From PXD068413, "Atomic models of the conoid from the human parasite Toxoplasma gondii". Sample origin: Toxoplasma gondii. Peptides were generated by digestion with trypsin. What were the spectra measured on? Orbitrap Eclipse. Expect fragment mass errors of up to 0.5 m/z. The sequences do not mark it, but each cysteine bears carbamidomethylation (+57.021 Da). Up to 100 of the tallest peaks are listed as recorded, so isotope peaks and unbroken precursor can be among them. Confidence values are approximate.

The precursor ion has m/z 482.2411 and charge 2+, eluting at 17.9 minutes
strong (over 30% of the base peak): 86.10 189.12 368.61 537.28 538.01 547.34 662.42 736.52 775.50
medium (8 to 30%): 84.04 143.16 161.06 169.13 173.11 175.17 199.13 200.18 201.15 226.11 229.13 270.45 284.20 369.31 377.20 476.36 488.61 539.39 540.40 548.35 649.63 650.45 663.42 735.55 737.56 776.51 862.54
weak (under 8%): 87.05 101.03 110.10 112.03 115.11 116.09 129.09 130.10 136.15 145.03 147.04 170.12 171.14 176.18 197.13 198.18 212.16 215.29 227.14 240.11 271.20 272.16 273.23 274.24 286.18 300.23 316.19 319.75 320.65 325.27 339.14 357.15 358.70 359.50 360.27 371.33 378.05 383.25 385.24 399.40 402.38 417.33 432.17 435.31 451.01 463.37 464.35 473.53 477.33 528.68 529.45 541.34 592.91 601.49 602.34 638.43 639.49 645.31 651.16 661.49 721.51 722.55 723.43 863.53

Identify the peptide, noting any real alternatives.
{"TSIDAVSDR": "99%"}

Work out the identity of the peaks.
86.10 is immonium L/I; 161.06 is a(2); 171.14 is b(2)-H2O; 175.17 is y(1); 189.12 is b(2); 272.16 is y(2)-H2O; 284.20 is b(3)-H2O; 360.27 is y(3)-NH3; 377.20 is y(3); 378.05 is y(3) isotope; 417.33 is b(4); 476.36 is y(4); 477.33 is y(4) isotope; 547.34 is y(5); 548.35 is y(5) isotope; 645.31 is y(6)-NH3; 662.42 is y(6); 663.42 is y(6) isotope; 775.50 is y(7); 776.51 is y(7) isotope; 862.54 is y(8); 863.53 is y(8) isotope

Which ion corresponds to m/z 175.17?
m/z 175.17, ion y(1), the last residue (R), charge 1+.

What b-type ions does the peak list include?
b2 and b4.